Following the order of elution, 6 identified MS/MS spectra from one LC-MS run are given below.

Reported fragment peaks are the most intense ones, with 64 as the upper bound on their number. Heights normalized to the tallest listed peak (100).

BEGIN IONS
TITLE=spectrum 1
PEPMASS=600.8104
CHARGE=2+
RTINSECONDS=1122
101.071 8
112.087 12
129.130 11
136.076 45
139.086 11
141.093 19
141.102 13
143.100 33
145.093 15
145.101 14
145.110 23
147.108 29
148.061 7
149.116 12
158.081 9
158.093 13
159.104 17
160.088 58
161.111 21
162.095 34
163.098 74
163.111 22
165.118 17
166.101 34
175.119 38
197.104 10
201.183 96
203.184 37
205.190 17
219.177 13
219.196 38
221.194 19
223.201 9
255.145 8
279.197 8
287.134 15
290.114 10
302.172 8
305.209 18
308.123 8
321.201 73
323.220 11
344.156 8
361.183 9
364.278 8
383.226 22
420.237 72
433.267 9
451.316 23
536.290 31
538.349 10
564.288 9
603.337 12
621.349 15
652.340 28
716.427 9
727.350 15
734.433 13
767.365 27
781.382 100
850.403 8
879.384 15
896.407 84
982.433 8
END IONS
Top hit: [iTRAQ8plex]-DGSYLGRE - strong
Matched peaks:
y1 148.06
y3 361.18
y7 781.38
b1 420.24
b3 564.29
b4 727.35
y2-NH3 287.13
y3-NH3 344.16
a3 536.29
internal GSY-H2O 290.11
internal GSY 308.12
imm. R-NH3 112.09
imm. Y 136.08
tag ion 305.21

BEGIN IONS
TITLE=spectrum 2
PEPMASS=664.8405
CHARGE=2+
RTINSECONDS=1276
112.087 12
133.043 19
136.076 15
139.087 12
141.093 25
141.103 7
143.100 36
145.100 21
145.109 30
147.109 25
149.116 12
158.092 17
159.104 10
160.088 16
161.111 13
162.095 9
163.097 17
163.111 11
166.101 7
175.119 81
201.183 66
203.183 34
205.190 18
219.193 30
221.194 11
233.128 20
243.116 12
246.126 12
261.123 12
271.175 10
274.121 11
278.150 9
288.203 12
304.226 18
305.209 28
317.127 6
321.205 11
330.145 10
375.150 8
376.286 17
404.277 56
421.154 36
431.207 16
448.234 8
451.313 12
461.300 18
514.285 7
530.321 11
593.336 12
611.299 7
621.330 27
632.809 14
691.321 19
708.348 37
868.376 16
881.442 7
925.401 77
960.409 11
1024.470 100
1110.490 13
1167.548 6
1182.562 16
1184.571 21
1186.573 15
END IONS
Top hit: [iTRAQ8plex]-VGC[Carbamidomethyl]PYC[Carbamidomethyl]LR - very strong
Matched peaks:
y1 175.12
y2 288.20
y3 448.23
y4 611.30
y5 708.35
y6 868.38
y7 925.40
b1 404.28
b2 461.30
b3 621.33
b5 881.44
y1-NH3 158.09
y2-NH3 271.18
y3-NH3 431.21
y5-NH3 691.32
a1 376.29
a3 593.34
internal C[Carbamidomethyl]PY 421.15
imm. R-NH3 112.09
imm. C(cam) 133.04
imm. Y 136.08
tag ion 305.21

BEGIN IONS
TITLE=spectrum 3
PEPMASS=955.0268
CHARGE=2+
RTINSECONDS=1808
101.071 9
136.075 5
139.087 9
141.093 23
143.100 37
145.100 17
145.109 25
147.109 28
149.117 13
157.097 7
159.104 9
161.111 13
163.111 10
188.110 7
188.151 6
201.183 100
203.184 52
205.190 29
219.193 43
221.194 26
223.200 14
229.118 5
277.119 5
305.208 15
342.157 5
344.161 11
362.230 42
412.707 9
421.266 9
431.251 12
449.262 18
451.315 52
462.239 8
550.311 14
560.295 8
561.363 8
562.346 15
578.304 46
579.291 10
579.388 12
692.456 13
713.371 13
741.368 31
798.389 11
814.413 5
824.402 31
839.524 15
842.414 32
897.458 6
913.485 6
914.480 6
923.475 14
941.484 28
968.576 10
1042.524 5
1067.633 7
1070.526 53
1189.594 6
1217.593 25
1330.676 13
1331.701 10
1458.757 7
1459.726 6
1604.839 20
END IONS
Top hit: [iTRAQ8plex]-GSEYTVEFLQK[iTRAQ8plex] - very strong
Matched peaks:
y1 451.32
y3 692.46
y4 839.52
y5 968.58
y6 1067.63
b1 362.23
b2 449.26
b3 578.30
b4 741.37
b5 842.41
b6 941.48
b7 1070.53
b8 1217.59
b9 1330.68
y2-H2O 561.36
y2-NH3 562.35
b2-H2O 431.25
b3-H2O 560.30
b5-H2O 824.40
b6-H2O 923.48
a2 421.27
a3 550.31
a4 713.37
a6 913.49
a7 1042.52
a8 1189.59
internal VE 229.12
internal EF 277.12
imm. Q 101.07
imm. Y 136.08
tag ion 305.21

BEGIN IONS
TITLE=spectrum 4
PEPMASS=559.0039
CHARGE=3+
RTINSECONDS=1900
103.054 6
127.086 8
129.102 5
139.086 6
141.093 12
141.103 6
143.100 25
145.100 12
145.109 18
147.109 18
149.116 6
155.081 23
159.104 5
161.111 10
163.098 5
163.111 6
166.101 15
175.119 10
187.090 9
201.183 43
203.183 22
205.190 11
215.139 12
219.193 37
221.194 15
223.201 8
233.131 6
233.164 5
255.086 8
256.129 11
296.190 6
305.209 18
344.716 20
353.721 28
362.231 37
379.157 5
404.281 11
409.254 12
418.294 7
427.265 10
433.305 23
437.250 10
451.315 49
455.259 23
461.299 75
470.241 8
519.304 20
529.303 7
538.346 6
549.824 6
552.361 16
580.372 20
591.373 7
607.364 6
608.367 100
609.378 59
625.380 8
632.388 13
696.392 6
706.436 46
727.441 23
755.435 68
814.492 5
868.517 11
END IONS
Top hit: [iTRAQ8plex]-GVFFITPGTK[iTRAQ8plex] - very strong
Matched peaks:
y1 451.32
y2 552.36
y3 609.38
y4 706.44
y4++ 353.72
b1 362.23
b2 461.30
b3 608.37
b4 755.44
b5 868.52
y3-H2O 591.37
y3-H2O++ 296.19
y4-H2O++ 344.72
a2 433.31
a3 580.37
a4 727.44
internal PG-CO 127.09
internal PG 155.08
internal IT 215.14
internal TPG 256.13
tag ion 305.21

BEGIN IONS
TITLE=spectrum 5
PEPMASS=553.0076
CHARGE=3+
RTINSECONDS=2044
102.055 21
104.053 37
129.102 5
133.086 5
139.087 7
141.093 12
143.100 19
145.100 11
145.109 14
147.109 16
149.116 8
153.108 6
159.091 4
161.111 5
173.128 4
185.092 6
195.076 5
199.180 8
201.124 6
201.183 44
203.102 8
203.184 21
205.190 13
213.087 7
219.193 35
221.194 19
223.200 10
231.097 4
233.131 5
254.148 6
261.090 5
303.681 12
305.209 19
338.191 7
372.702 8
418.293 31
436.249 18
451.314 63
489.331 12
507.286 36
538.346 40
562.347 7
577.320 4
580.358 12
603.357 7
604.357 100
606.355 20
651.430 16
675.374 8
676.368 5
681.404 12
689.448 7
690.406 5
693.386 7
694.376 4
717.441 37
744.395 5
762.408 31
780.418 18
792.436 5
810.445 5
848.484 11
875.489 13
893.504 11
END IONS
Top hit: [iTRAQ8plex]-MAVSSIILSK[iTRAQ8plex] - very strong
Matched peaks:
y1 451.31
y2 538.35
y3 651.43
b1 436.25
b2 507.29
b3 606.36
b4 693.39
b5 780.42
b6 893.50
b4-H2O 675.37
b5-H2O 762.41
b6-H2O 875.49
imm. M 104.05
tag ion 305.21

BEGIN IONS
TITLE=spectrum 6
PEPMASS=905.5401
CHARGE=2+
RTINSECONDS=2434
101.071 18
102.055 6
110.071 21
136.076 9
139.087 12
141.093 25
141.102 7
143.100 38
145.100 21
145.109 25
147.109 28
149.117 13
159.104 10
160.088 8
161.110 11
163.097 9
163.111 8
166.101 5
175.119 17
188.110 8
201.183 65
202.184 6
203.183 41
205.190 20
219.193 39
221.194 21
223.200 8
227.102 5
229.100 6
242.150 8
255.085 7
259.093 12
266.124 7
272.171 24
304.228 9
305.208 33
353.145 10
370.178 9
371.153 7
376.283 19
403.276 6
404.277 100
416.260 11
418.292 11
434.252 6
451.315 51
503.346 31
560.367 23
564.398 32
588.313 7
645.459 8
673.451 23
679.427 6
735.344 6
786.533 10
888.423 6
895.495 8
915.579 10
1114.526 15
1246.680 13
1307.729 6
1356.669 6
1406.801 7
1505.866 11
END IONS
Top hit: [iTRAQ8plex]-VVGLLESEDIK[iTRAQ8plex] - very strong
Matched peaks:
y1 451.32
y2 564.40
y3 679.43
y5 895.50
y9 1307.73
y10 1406.80
b1 404.28
b2 503.35
b3 560.37
b4 673.45
b5 786.53
b6 915.58
b9 1246.68
a1 376.28
a4 645.46
imm. E 102.06
tag ion 305.21

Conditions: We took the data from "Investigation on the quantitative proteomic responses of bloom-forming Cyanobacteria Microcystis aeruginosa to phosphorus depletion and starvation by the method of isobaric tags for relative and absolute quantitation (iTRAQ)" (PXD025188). Sample source (organism): Microcystis aeruginosa. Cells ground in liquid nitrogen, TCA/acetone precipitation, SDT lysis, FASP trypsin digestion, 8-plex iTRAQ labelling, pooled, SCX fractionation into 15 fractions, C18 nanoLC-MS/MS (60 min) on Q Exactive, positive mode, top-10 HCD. Experimental condition: strain: FACHB-905; material: cells; medium: BG-11 with varied phosphorus; time: 7 days; mixed conditions: phosphorus 5.4 mg/L (2 replicates), 0.054 mg/L (3 replicates), 0 mg/L (3 replicates); fraction: SCX fraction 6. Protease: trypsin. The peptide ions were fragmented by HCD; the mass spectrometer was Q Exactive HF.